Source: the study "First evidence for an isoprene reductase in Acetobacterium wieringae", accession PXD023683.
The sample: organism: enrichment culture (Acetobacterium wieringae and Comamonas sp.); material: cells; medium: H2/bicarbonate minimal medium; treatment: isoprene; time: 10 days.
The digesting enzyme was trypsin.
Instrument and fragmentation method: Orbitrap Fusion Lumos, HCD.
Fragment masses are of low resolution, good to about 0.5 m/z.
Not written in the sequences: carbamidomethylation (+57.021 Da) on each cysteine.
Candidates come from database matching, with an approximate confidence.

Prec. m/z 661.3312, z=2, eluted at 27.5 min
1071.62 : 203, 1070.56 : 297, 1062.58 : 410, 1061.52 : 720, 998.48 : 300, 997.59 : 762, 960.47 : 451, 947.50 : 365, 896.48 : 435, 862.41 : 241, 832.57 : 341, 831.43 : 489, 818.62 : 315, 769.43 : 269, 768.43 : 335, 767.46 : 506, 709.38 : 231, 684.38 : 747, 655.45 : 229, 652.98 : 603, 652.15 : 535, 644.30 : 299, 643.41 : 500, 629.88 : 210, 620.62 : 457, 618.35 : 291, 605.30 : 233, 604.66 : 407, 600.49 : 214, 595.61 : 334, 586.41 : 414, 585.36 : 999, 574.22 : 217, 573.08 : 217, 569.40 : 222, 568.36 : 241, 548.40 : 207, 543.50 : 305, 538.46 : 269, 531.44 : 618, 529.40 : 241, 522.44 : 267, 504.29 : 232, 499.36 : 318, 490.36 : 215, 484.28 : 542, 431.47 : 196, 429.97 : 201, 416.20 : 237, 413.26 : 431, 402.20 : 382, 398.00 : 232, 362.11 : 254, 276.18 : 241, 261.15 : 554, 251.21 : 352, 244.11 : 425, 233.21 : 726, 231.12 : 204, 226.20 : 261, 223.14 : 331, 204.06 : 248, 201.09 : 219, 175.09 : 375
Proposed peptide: LFTEM[Oxidation]VTAHTR
Confidence: 99%
Runners-up: -
Molecular formula: C57H92N16O18S; Cleavages seen: 9 of 10; Measured neutral mass: 1320.648 Da
What each peak is: 175.09 y1; 276.18 y2; 413.26 y3; 484.28 y4; 585.36 y5; 684.38 y6; 831.43 y7; 416.20 y7^2+; 960.47 y8; 1061.52 y9; 531.44 y9^2+; 261.15 b2; 362.11 b3; 568.36 y5-17; 522.44 y9-18^2+; 233.21 a2; 709.38 a6; 652.15 precursor-18^2+; 586.41 y5 iso1; 1062.58 y9 iso1